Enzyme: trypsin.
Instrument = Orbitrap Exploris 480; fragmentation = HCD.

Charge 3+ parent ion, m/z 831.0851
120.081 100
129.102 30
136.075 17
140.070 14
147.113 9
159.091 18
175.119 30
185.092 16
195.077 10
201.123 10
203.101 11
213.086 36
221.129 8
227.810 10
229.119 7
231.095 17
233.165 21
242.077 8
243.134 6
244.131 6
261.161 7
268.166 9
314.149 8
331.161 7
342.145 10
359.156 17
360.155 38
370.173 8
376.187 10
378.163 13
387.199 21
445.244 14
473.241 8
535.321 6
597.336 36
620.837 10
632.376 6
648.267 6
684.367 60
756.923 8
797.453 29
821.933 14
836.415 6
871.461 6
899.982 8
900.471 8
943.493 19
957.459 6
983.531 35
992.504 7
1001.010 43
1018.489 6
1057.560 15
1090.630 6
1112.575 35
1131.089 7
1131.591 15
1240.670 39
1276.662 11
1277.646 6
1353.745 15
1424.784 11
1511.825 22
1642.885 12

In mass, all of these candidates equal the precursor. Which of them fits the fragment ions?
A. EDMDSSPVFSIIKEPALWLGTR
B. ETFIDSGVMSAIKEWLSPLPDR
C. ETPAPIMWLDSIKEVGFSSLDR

Best fit: B

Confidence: near certain
Fragment matches:
mz,ion
120.081,Imm-F
159.091,Imm-W
175.119,y1
185.092,internal-SP
201.123,internal-LS
203.101,a2
213.086,b2-H2O
229.119,internal-ID
231.095,b2
233.165,internal-FI-CO
244.131,internal-SGV
261.161,internal-FI
359.156,internal-DSGV
360.155,b3-H2O
370.173,y3-NH3
376.187,internal-FID
378.163,b3
387.199,y3
473.241,b4-H2O
597.336,y5
620.837,y10^2+
684.367,y6
797.453,y7
821.933,y14^2+
871.461,y15^2+
899.982,y16^2+
943.493,y17^2+
983.531,y8
992.504,y18-NH3^2+
1001.010,y18^2+
1057.560,y19^2+
1112.575,y9
1131.089,y20^2+
1131.591,y20^2+ iso1
1240.670,y10
1353.745,y11
1424.784,y12
1511.825,y13
1642.885,y14